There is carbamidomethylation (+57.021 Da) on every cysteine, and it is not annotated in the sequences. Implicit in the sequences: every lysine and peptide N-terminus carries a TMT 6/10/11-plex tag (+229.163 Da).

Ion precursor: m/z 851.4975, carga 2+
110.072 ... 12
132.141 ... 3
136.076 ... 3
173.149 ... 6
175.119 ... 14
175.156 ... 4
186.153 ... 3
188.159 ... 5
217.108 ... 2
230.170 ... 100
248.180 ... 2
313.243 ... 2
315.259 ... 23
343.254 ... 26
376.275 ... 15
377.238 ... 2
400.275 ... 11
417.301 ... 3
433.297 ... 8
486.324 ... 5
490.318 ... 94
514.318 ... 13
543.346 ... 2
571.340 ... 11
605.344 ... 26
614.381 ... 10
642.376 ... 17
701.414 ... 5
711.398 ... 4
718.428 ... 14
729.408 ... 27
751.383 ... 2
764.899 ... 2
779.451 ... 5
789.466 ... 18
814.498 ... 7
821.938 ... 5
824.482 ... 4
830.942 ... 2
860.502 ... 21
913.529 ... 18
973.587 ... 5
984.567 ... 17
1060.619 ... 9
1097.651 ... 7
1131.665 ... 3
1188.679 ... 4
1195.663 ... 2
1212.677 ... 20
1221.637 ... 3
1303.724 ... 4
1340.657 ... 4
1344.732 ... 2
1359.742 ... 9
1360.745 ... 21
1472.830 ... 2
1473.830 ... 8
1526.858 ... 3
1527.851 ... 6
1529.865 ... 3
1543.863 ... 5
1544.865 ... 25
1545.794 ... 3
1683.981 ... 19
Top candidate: IGNGASIAAIDGGK
Match confidence: 99%
Molecular formula: C68[13C]8H130N18[15N]2O23
Backbone bonds with an ion: 13 of 13
Source protein: Acetate kinase (ackA, Q931P6)
Neutral mass: 1700.980 Da
Specificity: one end was not made by the enzyme
Fragment assignments: intact tag at 230.170, a1 at 315.259, b1 at 343.254, y1 at 376.275, b2 at 400.275, y2 at 433.297, a3 at 486.324, y3 at 490.318, b3 at 514.318, a4 at 543.346, b4 at 571.340, y4 at 605.344, a5 at 614.381, b5 at 642.376, a6 at 701.414, b6-H2O at 711.398, y5 at 718.428, b6 at 729.408, y6 at 789.466, b7-H2O at 824.482, y7 at 860.502, b8 at 913.529, y8 at 973.587, b9 at 984.567, y9 at 1060.619, b10 at 1097.651, y10 at 1131.665, y11 at 1188.679, b11 at 1212.677, y13 at 1359.742

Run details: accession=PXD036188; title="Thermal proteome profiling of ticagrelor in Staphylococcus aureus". The sample analysed here came from Staphylococcus aureus. Experimental condition: tmt mix: ticagrelor doses and temperatures (2D thermal proteome profiling). For digestion, trypsin was used. Instrument = Q Exactive.